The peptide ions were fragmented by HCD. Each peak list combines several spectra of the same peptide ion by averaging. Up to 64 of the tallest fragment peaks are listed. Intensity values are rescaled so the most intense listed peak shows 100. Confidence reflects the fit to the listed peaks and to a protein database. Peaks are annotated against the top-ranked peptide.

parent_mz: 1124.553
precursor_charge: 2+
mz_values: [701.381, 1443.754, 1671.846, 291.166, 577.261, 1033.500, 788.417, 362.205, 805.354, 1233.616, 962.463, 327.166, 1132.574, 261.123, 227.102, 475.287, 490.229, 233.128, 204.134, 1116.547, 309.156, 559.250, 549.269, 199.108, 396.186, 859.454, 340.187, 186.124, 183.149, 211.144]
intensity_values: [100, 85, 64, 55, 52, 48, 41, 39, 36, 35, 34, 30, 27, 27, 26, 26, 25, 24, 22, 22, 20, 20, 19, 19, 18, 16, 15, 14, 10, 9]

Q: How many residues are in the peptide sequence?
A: Peptide length = 22 residues.

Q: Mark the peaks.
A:
- 204.134: y2
- 291.166: y3
- 362.205: y4
- 475.287: y5
- 701.381: y7
- 788.417: y8
- 859.454: y9
- 962.463: y10
- 1033.500: y11
- 1132.574: y12
- 1233.616: y13
- 1443.754: y15
- 1671.846: y17
- 261.123: b2
- 490.229: b4
- 577.261: b5
- 805.354: b7
- 1116.547: b10
- 186.124: y2-H2O
- 559.250: b5-H2O
- 233.128: a2
- 549.269: a5
- 183.149: int PL-CO
- 199.108: int PT
- 211.144: int PL
- 227.102: int PE
- 309.156: int PTQ-H2O
- 327.166: int PTQ
- 340.187: int PEL

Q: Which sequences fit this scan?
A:
  YPTQSPMPLTVACASPELASGK	99%